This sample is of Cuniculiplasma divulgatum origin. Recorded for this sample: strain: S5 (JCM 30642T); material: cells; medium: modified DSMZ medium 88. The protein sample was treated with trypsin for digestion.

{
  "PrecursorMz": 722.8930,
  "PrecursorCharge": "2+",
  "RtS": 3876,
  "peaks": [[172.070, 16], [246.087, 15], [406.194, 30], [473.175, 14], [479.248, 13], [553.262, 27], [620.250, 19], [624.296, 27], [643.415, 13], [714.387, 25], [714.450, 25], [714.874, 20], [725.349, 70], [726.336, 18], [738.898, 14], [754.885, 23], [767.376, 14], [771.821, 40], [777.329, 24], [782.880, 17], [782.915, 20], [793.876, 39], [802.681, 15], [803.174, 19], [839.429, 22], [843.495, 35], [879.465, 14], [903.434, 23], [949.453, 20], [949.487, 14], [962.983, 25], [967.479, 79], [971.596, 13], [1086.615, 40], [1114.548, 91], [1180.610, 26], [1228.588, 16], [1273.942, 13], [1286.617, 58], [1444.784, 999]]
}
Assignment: MNLDKEALEILR (confidence 90%)
Modifications: none
Intensity explained: 57%
Bond coverage: 6 of 11
Source protein: Glutamate dehydrogenase (CPM_1207, A0A1N5V2F4)
Location: 22-33
Species: Cuniculiplasma divulgatum
Termini: one end was not made by the enzyme
Ion assignments:
643.415 y5
714.450 y6
843.495 y7
971.596 y8
1086.615 y9
246.087 b2
714.387 prec-NH3²⁺
1444.784 prec